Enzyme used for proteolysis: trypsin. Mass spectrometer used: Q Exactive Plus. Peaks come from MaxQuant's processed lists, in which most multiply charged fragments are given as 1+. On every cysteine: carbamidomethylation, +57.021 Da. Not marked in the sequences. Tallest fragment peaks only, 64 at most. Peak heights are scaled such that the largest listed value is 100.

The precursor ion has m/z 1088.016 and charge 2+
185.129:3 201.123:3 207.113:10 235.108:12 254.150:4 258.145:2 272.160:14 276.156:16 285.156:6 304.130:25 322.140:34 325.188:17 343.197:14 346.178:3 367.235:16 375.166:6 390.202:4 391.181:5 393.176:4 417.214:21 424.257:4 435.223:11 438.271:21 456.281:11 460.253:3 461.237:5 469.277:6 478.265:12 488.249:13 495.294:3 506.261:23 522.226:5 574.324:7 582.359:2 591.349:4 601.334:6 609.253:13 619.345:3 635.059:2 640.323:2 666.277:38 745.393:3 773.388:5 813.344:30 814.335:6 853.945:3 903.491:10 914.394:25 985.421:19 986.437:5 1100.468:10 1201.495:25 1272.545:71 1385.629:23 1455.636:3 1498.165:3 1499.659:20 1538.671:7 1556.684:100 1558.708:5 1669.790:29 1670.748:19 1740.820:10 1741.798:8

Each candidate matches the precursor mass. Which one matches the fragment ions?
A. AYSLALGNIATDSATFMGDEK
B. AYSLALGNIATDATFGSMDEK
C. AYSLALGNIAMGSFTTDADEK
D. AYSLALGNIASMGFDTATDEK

AYSLALGNIATDATFGSMDEK, option B. b and y ions with a match: 17 for A, 22 for B, 15 for C and 15 for D.

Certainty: confident
Assigned peaks: 276.156: y2, 391.181: y3, 522.226: y4, 609.253: y5, 666.277: y6, 813.344: y7, 914.394: y8, 985.421: y9, 1100.468: y10, 1201.495: y11, 1272.545: y12, 1385.629: y13, 1499.659: y14, 1556.684: y15, 1669.790: y16, 1740.820: y17, 235.108: b2, 322.140: b3, 435.223: b4, 506.261: b5, 619.345: b6, 903.491: b9, 258.145: y2-H2O, 1538.671: y15-H2O, 304.130: b3-H2O, 417.214: b4-H2O, 488.249: b5-H2O, 601.334: b6-H2O, 773.388: b8-NH3, 207.113: a2, 478.265: a5, 591.349: a6, 185.129: internal-LA, 201.123: internal-SL, 254.150: internal-SLA-H2O, 272.160: internal-SLA, 285.156: internal-LGN, 393.176: internal-TFGS